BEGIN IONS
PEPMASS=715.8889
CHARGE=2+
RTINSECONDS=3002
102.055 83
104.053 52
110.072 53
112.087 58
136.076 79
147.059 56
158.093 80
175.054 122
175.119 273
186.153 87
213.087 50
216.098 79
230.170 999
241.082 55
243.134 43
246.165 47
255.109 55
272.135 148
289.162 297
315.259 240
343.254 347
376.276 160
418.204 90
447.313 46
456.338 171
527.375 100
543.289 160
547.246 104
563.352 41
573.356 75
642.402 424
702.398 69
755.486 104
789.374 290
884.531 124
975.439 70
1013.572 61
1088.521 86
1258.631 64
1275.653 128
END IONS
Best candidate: (+229.16)-ILADLEEENR
P(correct): 99%
Other contenders: none
Molecular formula: C58[13C]4H104N15[15N]O22
Calculated mass: 1429.7616 Da
Error: +1.2 ppm
Backbone bonds with an ion: 9 of 9
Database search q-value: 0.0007
Precursor neutral mass: 1429.763 Da
Ion assignments: 230.170 tag ion | 642.402 b4 | 343.254 b1 | 289.162 y2 | 789.374 y6 | 175.119 y1 | 315.259 a1 | 456.338 b2 | 272.135 y2-NH3 | 884.531 b6 | 547.246 y4 | 755.486 b5 | 527.375 b3 | 418.204 y3 | 1088.521 y9 | 102.055 immonium E | 158.093 y1-NH3 | 975.439 y8 | 1013.572 b7 | 112.087 immonium R-NH3 | 243.134 internal LE

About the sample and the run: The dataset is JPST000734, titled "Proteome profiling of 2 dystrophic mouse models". The origin of the sample is Mus musculus. Recorded for this sample: strain: C57BL/6 background; material: tibialis anterior muscle; health: mixed: healthy and Duchenne muscular dystrophy models; time: 16 weeks of age; multiplexed genotypes: wild type, mdx, mdx52 (3 mice each); fraction: IEF fraction 17. For digestion, trypsin was used. Instrument used: Q Exactive. Fragmentation used: HCD.